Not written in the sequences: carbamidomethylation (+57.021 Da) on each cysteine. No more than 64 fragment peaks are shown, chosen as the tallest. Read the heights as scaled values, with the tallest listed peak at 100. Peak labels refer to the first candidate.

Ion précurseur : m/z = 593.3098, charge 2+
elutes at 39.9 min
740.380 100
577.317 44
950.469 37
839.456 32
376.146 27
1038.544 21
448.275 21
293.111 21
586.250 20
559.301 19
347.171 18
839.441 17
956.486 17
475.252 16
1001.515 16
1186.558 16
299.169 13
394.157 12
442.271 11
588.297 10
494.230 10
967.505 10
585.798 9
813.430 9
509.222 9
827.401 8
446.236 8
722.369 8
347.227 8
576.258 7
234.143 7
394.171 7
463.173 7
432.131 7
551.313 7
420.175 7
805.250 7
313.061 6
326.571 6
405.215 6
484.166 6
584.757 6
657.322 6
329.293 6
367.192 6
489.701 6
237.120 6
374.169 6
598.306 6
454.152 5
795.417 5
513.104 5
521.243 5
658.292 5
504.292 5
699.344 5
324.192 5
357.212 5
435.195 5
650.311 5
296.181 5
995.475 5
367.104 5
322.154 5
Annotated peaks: y2 +SK (234.143), y3 +I (347.227), y4 +T (448.275), y5 +E (577.317), y6 +Y (740.380), y7 +V (839.456), y8 +Q (967.505), y9 +A (1038.544), b3 +FAQ (347.171), b4 +V (446.236), y5-18 (559.301), y6-18 (722.369), y8-18^2+ (475.252), internal YE (293.111), internal AQV (299.169), internal YET-18 (376.146), internal YET (394.157)
Peptide matches:
* FAQVYETISK, probability 99%
Molecular formula: C55H84N12O17
Precursor error: -2.3 ppm
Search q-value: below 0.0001

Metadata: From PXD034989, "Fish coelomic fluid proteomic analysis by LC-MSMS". The protease here was trypsin. The instrument used was timsTOF Pro.